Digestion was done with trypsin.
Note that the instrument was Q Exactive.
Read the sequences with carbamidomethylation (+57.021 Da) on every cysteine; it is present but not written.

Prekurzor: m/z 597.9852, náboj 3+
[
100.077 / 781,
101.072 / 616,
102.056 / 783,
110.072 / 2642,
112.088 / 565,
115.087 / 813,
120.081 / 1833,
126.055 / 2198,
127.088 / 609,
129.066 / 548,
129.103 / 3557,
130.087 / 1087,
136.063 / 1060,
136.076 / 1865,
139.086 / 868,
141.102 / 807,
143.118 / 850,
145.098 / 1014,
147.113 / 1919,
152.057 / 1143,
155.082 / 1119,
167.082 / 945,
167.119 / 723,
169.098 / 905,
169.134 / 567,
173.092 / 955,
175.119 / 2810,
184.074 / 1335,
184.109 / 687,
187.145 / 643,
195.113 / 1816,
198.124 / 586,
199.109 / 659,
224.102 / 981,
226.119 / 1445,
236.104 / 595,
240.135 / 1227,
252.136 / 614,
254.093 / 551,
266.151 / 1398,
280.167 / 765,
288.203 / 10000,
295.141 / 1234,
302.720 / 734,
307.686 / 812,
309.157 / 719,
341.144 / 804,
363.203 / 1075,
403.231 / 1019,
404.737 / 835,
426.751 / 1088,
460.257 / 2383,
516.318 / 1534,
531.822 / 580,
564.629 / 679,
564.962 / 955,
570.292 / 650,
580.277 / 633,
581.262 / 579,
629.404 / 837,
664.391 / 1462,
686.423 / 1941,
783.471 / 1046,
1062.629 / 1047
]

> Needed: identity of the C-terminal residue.
R, arginine.

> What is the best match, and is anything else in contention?
ATPPPPAPLS(ph)PGLIDLR 99%

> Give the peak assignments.
112.09 immonium R-NH3, 145.10 a2, 155.08 b2-H2O, 173.09 b2, 175.12 y1, 252.14 b3-H2O, 266.15 int. PPA, 288.20 y2, 363.20 int. PPPA, 403.23 y3, 426.75 y8-H3PO4²⁺, 460.26 int. PPPPA, 516.32 y4, 531.82 y10-H3PO4²⁺, 629.40 y5, 664.39 y13-H3PO4²⁺, 686.42 y6, 783.47 y7, 1062.63 y10-H3PO4